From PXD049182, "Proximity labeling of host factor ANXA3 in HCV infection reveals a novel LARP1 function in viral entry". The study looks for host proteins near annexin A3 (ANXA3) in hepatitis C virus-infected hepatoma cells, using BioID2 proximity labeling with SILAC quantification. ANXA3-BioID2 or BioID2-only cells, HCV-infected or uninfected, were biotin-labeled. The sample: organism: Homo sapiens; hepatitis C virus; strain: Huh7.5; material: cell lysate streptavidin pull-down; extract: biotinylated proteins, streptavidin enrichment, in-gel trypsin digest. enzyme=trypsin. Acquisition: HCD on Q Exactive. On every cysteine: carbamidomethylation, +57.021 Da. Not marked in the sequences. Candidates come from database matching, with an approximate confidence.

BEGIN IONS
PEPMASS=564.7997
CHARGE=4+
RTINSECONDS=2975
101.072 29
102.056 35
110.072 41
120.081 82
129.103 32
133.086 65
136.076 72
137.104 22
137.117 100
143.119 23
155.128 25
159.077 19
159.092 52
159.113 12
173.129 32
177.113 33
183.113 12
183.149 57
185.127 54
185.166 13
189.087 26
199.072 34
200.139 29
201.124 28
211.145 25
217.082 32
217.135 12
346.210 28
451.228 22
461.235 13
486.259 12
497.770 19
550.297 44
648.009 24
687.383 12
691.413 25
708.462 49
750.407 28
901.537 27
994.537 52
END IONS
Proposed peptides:
#1 ESVPLDDQEK(+8)LPFTVVHER(+10) | 85%
PTMs: a heavy SILAC label on K10 and a heavy SILAC label on R19; Molecular formula: C87[13C]12H156N20[15N]6O33; Explained intensity: 37%; Backbone bonds with an ion: 6 of 18; Measured neutral mass: 2255.170 Da; Residues whose order the peaks leave open: E1-S2, V3-L11, P12-F13, T14-V15, H17-E18
Labelled peaks: 120.081 is immonium F | 185.127 is y1 | 994.537 is y8 | 550.297 is y4 | 110.072 is immonium H | 102.056 is a1 | 199.072 is b2-H2O | 217.082 is b2 | 101.072 is immonium Q | 750.407 is y6 | 189.087 is a2 | 451.228 is y3 | 497.770 is y8++